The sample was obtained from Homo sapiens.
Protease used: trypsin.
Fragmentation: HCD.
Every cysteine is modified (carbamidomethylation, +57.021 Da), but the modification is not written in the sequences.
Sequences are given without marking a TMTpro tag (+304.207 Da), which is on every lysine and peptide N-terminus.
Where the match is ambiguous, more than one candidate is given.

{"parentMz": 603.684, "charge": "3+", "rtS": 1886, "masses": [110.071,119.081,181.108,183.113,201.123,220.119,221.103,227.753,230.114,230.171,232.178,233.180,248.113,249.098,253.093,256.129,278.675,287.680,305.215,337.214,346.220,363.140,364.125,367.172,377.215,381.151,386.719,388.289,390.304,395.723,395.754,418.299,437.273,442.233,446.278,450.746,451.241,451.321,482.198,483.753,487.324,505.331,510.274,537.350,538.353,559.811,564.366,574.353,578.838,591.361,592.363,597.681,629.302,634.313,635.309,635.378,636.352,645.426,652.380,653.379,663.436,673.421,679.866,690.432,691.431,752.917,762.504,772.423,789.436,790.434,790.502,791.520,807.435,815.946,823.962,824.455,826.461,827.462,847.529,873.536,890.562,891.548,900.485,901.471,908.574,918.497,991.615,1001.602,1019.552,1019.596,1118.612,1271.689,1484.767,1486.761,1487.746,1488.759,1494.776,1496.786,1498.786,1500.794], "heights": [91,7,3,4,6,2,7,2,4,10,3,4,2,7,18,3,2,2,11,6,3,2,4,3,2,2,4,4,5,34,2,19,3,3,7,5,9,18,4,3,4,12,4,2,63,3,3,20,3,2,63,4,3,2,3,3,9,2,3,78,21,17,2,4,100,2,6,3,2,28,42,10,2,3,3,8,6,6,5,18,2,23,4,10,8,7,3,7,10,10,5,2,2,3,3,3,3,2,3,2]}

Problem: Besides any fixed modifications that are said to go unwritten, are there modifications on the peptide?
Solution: No, none to report.

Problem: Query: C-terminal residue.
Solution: Lysine, written K.

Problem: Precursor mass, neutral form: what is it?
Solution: First m/z − 1.00728, then × 3: 1808.030 Da.

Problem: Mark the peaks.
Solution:
* 451.32 = y1 +K
* 538.35 = y2 +S
* 653.38 = y3 +D
* 790.43 = y4 +H
* 395.72 = y4^2+
* 918.50 = y5 +Q
* 1019.55 = y6 +T
* 510.27 = y6^2+
* 1118.61 = y7 +V
* 559.81 = y7^2+
* 418.30 = b1 +L
* 505.33 = b2 +S
* 592.36 = b3 +S
* 691.43 = b4 +V
* 790.50 = b5 +V
* 891.55 = b6 +T
* 578.84 = b8^2+ +QH
* 1271.69 = b9 +D
* 636.35 = b9^2+
* 679.87 = b10^2+ +S
* 772.42 = y4-H2O
* 386.72 = y4-H2O^2+
* 900.49 = y5-H2O
* 901.47 = y5-NH3
* 450.75 = y5-H2O^2+
* 451.24 = y5-NH3^2+
* 487.32 = b2-H2O
* 574.35 = b3-H2O
* 673.42 = b4-H2O
* 873.54 = b6-H2O
* 1001.60 = b7-H2O
* 390.30 = a1
* 564.37 = a3
* 663.44 = a4
* 762.50 = a5
* 597.68 = precursor-H2O^3+
* 183.11 = VT-H2O internal
* 201.12 = VT internal
* 230.11 = TQ internal
* 253.09 = HD internal
* 367.17 = TQH internal
* 381.15 = QHD internal
* 482.20 = TQHD internal
* 110.07 = imm(H)
* 305.22 = whole tag

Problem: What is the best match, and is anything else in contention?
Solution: LSSVVTQHDSK
Assignment confidence: 99%

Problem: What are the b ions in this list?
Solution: b1, b2, b3, b4, b5, b6, b8, b9 and b10.

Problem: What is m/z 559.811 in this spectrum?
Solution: At m/z 559.811 the ion is y7^2+, which denotes the last 7 residues (VTQHDSK), charge 2+.

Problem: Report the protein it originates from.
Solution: Tyrosine--tRNA ligase, cytoplasmic (YARS1, P54577), residues 136 to 146.